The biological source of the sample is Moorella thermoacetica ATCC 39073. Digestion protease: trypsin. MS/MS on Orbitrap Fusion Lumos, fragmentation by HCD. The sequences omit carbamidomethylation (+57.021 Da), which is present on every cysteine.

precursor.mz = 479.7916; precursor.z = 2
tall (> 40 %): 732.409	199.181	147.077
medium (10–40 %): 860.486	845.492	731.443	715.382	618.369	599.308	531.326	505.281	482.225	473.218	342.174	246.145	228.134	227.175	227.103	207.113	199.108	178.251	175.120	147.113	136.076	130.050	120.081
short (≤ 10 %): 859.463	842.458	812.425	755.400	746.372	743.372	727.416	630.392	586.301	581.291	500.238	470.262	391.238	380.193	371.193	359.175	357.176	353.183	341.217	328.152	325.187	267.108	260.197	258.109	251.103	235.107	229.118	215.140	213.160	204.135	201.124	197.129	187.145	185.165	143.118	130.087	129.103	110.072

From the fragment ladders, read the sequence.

The precursor is at m/z 479.7916, its charge is 2+, and its neutral mass is 957.569 Da.

y ladder, read from the C-terminal end, beginning with water plus a proton (19.018):
y1 147.113: +128.095 = K
y2 260.197: +113.084 = L/I
y3 391.238: +131.041 = M
y4 505.281: +114.043 = N
y5 618.369: +113.088 = L/I
y6 732.409: +114.040 = N
y7 845.492: +113.083 = L/I
Beyond the last y ion, up to the whole peptide (MH+): 113.08 = L/I

b fragments, read from the N-terminus, starting with one proton (1.007):
b2 227.175: +226.168 = a mass that would fit L/I + L/I
b3 341.217: +114.042 = N

This spectrum was matched to LINLNMLK, which has a computed mass of 957.568 Da. Note that the steps do not separate L from I.

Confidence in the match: secure
Fragment matches: 732.409 -> y6, 199.181 -> a2, 845.492 -> y7, 473.218 -> internal NLNM, 227.175 -> b2, 505.281 -> y4, 618.369 -> y5, 715.382 -> y6-NH3, 147.113 -> y1, 129.103 -> y1-H2O, 359.175 -> internal LNM, 130.087 -> y1-NH3, 391.238 -> y3, 260.197 -> y2, 341.217 -> b3